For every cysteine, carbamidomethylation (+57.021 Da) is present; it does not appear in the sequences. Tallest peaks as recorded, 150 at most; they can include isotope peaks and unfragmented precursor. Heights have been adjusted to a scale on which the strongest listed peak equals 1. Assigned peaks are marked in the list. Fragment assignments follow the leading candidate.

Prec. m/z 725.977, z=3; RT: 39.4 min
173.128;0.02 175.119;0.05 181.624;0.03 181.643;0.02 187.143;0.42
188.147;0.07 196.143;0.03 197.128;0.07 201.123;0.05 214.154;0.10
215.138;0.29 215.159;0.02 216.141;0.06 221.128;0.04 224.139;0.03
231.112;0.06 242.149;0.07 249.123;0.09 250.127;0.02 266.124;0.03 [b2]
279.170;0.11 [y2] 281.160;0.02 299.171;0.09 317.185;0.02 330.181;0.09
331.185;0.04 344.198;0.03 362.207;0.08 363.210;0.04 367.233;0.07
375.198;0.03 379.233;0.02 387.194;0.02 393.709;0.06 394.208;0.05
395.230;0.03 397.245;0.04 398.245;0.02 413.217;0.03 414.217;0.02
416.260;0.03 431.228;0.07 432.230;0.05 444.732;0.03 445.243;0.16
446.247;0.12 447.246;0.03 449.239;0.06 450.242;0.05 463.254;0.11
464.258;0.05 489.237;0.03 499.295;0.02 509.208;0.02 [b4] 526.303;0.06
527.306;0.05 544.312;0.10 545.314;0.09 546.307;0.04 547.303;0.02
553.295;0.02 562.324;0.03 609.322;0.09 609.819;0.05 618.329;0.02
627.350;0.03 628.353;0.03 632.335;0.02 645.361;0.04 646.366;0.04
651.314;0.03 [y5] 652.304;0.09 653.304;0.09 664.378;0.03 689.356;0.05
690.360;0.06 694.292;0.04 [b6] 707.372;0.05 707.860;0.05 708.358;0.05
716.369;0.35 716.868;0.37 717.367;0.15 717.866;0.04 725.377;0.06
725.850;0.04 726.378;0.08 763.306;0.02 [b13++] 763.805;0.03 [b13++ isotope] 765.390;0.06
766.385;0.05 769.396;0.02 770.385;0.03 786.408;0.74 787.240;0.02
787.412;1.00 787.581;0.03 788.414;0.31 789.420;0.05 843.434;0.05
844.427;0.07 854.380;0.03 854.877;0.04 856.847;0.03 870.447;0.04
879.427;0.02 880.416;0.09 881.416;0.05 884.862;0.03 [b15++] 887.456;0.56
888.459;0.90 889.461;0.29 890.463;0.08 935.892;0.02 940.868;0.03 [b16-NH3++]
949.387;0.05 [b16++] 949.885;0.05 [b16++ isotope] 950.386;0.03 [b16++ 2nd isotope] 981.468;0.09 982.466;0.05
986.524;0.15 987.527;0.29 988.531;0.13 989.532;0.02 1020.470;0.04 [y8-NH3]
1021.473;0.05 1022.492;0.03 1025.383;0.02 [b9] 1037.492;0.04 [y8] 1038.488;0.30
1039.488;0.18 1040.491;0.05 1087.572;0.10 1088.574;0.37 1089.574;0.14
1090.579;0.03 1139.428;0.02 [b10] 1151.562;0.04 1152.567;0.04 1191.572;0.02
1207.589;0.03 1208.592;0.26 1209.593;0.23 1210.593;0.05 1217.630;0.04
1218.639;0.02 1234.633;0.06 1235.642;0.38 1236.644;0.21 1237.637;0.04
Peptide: HQNEGQSEDNKEEWGEFL 0.50; alternatively none of these 0.50

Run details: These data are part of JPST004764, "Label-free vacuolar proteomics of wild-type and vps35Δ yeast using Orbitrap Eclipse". Material from Saccharomyces cerevisiae was analysed. Conditions of this sample: strain: BY4741; material: isolated vacuoles; genotype: vps35 deletion; time: stationary phase. Digest: trypsin. The instrument in this experiment was Orbitrap Eclipse; ions were fragmented by HCD.